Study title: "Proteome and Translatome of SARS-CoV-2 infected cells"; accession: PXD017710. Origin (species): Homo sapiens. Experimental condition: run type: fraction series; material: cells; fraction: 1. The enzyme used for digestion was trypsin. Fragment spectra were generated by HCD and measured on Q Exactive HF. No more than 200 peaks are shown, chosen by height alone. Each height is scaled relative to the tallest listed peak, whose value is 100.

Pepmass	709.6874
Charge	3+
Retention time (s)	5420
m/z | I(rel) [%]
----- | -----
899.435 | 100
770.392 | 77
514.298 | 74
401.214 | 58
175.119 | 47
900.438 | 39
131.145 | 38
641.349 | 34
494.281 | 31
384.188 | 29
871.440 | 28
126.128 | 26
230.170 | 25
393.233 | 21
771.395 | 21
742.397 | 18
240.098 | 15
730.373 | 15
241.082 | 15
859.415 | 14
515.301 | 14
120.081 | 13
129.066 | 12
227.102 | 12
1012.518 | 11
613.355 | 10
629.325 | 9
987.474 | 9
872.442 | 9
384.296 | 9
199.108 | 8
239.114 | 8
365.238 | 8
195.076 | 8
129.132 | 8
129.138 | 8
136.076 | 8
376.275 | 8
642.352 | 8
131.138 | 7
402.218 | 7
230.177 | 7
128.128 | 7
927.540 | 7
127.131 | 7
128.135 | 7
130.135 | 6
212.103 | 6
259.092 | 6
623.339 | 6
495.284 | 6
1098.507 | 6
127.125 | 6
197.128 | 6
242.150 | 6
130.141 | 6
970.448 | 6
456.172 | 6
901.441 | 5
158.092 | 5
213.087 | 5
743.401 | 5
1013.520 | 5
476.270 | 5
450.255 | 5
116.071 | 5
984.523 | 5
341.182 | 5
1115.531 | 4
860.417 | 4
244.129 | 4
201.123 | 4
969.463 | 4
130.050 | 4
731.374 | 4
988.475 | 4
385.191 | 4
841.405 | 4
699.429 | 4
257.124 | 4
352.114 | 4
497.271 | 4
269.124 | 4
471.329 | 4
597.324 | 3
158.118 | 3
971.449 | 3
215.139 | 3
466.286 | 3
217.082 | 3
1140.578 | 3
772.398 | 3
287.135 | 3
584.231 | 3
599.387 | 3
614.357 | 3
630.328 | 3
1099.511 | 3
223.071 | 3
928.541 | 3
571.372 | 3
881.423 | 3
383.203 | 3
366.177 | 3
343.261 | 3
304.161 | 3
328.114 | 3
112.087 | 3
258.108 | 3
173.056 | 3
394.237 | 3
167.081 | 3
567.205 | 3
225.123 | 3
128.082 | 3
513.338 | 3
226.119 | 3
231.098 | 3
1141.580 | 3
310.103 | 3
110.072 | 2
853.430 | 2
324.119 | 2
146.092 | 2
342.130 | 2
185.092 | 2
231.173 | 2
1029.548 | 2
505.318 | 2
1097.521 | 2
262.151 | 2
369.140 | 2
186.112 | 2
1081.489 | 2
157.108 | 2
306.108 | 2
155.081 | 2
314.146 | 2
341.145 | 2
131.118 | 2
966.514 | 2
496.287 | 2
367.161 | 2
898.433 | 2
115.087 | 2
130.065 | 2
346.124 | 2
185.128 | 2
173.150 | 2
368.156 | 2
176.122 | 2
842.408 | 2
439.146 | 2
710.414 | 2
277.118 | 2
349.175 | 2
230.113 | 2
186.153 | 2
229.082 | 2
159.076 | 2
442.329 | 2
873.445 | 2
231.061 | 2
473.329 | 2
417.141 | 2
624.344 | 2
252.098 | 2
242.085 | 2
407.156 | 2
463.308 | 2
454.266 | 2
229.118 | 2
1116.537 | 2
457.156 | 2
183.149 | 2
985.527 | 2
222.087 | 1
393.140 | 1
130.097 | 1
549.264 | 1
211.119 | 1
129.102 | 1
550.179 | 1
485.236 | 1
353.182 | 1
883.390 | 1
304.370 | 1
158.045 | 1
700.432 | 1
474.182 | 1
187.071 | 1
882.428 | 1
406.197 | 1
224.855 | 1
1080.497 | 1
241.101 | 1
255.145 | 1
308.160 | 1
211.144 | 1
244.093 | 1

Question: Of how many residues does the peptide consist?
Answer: It contains 15 residues.

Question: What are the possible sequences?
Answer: [TMT6plex]-YTFEEIQQETDIPER
How sure: 99%
Close rivals: -

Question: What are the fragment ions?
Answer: 112.09: Imm-R-NH3; 120.08: Imm-F; 126.13: tag reporter; 127.13: tag reporter; 127.13: tag reporter; 128.13: tag reporter; 128.14: tag reporter; 129.13: tag reporter; 129.14: tag reporter; 130.14: tag reporter; 130.14: tag reporter; 131.14: tag reporter; 131.15: tag reporter; 136.08: Imm-Y; 157.11: y1-H2O+; 158.09: y1-NH3+; 175.12: y1+; 176.12: y1+ 13C; 183.15: internal IP-CO; 199.11: internal PE-CO; 201.12: internal DI-CO; 211.14: internal IP; 213.09: internal ET-H2O; 217.08: internal TD; 227.10: internal PE; 229.12: internal DI; 230.11: internal QE-CO; 230.17: intact tag; 231.10: internal ET; 240.10: internal QE-H2O; 241.08: internal EE-H2O; 241.10: internal QE-H2O 13C; 242.09: internal EE-H2O 13C; 242.15: internal IQ; 257.12: internal QQ; 258.11: internal QE; 259.09: internal EE; 277.12: internal FE; 287.14: y2-NH3+; 304.16: y2+; 328.11: internal ETD-H2O; 346.12: internal ETD; 365.24: a1+; 383.20: y3-H2O+; 384.19: y3-NH3+; 385.19: y3-NH3+ 13C; 393.23: b1+; 394.24: b1+ 13C; 401.21: y3+; 402.22: y3+ 13C; 466.29: a2+; 474.18: internal QETD; 476.27: b2-H2O+; 485.24: y8-H2O++; 494.28: b2+; 495.28: b2+ 13C; 496.29: y4-H2O+; 497.27: y4-NH3+; 514.30: y4+; 515.30: y4+ 13C; 549.26: y9-H2O++; 613.36: a3+; 614.36: a3+ 13C; 623.34: b3-H2O+; 624.34: b3-H2O+ 13C; 629.33: y5+; 630.33: y5+ 13C; 641.35: b3+; 642.35: b3+ 13C; 730.37: y6+; 731.37: y6+ 13C; 742.40: a4+; 743.40: a4+ 13C; 770.39: b4+; 771.40: b4+ 13C; 772.40: b4+ 13C2; 841.41: y7-H2O+; 842.41: y7-H2O+ 13C; 859.42: y7+; 860.42: y7+ 13C; 871.44: a5+; 872.44: a5+ 13C; 873.45: a5+ 13C2; 881.42: b5-H2O+; 882.43: b5-H2O+ 13C; 899.44: b5+; 900.44: b5+ 13C; 901.44: b5+ 13C2; 969.46: y8-H2O+; 970.45: y8-NH3+; 971.45: y8-NH3+ 13C; 984.52: a6+; 985.53: a6+ 13C; 987.47: y8+; 988.48: y8+ 13C; 1012.52: b6+; 1013.52: b6+ 13C; 1097.52: y9-H2O+; 1098.51: y9-NH3+; 1099.51: y9-NH3+ 13C; 1115.53: y9+; 1116.54: y9+ 13C; 1140.58: b7+; 1141.58: b7+ 13C

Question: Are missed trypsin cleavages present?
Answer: No site was missed.